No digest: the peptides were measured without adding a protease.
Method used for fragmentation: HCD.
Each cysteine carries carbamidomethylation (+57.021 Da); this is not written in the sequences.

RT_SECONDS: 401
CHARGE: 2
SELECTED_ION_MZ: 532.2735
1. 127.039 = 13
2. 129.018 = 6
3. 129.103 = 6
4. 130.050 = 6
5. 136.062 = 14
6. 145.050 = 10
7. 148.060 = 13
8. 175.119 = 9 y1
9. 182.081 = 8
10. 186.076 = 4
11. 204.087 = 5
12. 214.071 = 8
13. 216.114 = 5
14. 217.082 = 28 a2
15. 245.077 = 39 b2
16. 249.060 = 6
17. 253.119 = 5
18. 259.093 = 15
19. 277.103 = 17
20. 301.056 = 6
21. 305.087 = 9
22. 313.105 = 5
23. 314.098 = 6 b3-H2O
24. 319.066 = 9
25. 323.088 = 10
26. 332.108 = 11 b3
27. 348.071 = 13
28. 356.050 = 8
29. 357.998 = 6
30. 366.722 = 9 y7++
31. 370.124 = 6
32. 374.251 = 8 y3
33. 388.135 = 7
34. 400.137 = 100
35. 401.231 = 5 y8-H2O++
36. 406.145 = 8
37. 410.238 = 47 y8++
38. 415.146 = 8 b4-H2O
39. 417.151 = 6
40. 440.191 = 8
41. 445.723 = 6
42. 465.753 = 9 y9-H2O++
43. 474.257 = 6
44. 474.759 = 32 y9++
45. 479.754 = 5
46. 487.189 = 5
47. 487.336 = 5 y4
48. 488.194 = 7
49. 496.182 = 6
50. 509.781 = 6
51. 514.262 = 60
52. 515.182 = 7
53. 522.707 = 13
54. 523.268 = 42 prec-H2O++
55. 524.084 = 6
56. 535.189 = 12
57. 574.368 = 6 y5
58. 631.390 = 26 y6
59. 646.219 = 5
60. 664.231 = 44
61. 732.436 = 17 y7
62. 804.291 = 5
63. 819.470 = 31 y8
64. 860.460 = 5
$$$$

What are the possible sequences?
#1 DESTGSIAKR	very strong

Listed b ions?
b2 and b3.

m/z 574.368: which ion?
The peak at m/z 574.368 belongs to y5, i.e. the last 5 residues (SIAKR), charge 1+.

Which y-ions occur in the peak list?
y1, y3, y4, y5, y6, y7, y8 and y9.